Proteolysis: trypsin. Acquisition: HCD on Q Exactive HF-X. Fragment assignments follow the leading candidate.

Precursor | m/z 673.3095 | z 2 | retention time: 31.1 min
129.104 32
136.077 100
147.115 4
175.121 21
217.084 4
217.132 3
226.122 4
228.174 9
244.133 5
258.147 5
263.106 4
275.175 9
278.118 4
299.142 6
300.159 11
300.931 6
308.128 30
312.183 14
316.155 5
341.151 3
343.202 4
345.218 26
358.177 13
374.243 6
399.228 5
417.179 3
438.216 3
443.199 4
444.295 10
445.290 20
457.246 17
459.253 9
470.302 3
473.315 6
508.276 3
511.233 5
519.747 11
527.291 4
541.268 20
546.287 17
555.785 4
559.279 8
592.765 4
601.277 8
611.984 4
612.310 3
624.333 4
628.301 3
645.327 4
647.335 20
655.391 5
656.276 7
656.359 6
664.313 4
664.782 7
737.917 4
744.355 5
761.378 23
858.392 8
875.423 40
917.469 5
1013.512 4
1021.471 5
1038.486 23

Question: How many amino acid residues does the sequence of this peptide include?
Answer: 11 residues.

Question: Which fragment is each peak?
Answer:
136.077,imm(Y)
875.423,y7+
308.128,b3+
761.378,y6+
1038.486,y8+
175.121,y1+
647.335,y5+
546.287,y4+
312.183,y2+
519.747,y8++
459.253,y3+
858.392,y7-NH3+
601.277,y9++
1021.471,y8-NH3+
511.233,y8-NH3++
744.355,y6-NH3+
278.118,internal YN
592.765,y9-NH3++
438.216,y7++
417.179,internal NNTS

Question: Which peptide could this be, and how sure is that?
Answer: SGYYNNTSFHR, probability 99%

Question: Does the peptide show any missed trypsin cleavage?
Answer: No missed sites.

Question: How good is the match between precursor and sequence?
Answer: Taking 673.2996 as the calculated m/z, the error equals +14.7 ppm.

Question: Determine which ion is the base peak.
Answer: The signal at m/z 136.077 corresponds to imm(Y), namely the immonium ion of tyrosine.